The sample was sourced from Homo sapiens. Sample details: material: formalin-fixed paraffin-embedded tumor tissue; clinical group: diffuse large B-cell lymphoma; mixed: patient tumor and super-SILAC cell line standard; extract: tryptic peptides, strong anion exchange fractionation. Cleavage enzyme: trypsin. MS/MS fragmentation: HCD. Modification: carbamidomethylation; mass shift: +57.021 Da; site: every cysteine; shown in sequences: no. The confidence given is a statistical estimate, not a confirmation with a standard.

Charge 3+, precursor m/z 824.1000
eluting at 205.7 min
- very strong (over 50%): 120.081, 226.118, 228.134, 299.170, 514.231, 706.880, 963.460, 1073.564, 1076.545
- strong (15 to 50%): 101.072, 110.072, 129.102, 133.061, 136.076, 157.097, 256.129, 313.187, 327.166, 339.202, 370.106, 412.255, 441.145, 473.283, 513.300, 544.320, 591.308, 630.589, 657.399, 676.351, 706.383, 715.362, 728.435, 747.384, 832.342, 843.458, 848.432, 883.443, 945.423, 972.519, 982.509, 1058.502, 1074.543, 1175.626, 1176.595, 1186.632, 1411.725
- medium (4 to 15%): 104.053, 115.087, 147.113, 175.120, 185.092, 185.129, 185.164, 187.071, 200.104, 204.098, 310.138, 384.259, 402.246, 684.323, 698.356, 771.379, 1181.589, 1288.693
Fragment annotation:
147.113: y1
676.351: y6
747.384: y7
848.432: y8
963.460: y9
1076.545: y10
1175.626: y11
1288.693: y12
157.097: b2
228.134: b3
299.170: b4
412.255: b5
513.300: b6
715.362: b8
883.443: b10
982.509: b11
129.102: a2
384.259: a5
313.187: int QAI
101.072: immonium Q
Hits: {"GVAALTSDPAVQAIVLDTASDVLDK at M+1": "70%", "GVAALTSDPAVQ(deam)AIVLDTASDVLDK": "20%"}
Protein: Talin-1 (TLN1, Q9Y490)